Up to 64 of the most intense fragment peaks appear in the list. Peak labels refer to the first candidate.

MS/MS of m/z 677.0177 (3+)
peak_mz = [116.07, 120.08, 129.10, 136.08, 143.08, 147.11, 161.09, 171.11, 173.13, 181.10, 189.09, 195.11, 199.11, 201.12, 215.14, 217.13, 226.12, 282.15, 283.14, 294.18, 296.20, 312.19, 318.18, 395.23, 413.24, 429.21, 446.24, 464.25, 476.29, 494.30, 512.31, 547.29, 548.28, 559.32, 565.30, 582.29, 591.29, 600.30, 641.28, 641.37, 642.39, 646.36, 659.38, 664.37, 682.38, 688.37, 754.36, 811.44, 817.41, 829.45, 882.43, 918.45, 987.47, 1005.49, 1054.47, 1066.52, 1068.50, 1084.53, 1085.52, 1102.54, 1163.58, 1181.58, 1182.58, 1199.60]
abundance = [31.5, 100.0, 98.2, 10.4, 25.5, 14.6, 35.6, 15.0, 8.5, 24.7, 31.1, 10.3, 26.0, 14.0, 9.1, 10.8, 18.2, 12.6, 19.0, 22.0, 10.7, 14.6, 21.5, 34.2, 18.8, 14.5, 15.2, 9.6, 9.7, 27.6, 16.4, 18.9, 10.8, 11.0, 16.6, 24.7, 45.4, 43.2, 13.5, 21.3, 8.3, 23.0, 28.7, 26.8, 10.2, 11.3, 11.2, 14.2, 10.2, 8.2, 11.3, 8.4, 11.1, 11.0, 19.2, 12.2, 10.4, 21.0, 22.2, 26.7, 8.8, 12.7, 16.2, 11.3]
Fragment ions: no assignments
First choice: no reliable match
Measured neutral mass: 2028.031 Da

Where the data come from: The sample derives from Homo sapiens. Recorded for this sample: strain: BT-549; material: cells; genotype: Flag-STING expression; treatment: anti-Flag immunoprecipitation. The protease here was trypsin. Recorded with HCD fragmentation (instrument: LTQ Orbitrap Elite).